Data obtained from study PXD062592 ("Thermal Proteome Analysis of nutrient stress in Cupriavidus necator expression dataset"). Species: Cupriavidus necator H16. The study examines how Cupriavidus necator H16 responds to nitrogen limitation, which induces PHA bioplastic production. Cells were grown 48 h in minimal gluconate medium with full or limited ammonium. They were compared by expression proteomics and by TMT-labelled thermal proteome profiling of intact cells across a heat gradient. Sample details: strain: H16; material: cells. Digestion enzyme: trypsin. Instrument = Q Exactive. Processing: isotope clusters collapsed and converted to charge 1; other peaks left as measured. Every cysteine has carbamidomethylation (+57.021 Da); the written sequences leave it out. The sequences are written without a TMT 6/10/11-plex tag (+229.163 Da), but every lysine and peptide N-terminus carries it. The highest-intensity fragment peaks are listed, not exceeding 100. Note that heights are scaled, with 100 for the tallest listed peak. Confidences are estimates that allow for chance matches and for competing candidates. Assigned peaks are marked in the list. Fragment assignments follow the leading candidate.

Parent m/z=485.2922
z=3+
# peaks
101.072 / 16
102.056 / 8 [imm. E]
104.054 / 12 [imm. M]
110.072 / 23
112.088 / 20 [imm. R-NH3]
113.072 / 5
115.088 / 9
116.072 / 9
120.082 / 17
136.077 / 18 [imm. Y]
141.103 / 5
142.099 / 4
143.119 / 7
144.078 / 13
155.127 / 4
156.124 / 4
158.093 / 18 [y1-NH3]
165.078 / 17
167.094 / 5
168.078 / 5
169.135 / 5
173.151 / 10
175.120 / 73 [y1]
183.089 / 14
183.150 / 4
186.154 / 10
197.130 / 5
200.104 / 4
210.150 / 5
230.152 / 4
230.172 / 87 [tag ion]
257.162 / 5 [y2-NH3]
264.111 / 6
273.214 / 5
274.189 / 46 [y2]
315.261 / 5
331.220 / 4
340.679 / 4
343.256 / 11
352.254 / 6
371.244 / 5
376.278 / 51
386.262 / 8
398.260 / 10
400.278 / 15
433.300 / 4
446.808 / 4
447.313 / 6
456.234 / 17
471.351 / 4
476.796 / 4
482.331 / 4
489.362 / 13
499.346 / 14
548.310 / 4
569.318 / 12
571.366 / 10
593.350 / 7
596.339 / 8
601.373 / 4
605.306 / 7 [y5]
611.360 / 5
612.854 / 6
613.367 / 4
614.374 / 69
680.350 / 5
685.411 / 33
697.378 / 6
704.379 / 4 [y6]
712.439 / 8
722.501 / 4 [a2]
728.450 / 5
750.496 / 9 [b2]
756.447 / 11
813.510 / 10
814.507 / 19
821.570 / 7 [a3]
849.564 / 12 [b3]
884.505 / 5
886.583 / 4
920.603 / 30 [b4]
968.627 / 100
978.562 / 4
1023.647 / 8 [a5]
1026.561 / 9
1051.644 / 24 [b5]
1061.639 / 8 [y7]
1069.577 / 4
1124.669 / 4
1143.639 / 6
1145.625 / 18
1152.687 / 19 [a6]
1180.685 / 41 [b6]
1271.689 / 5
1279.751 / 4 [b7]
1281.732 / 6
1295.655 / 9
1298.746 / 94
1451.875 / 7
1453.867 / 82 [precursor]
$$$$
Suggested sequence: YKVAMEVR
Certainty: confident, 99%
Modifications: only the fixed ones
Theoretical neutral mass: 1452.8529 Da
Error: +1.3 ppm
Explained intensity: 38%
Backbone bonds with an ion: 7 of 7
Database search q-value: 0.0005
Protein match: Aspartate--tRNA(Asp/Asn) ligase (aspS, Q0KEG8)
Location: 146-153
Taxon: Cupriavidus necator
Precursor neutral mass: 1452.855 Da
Residues whose order the peaks leave open: none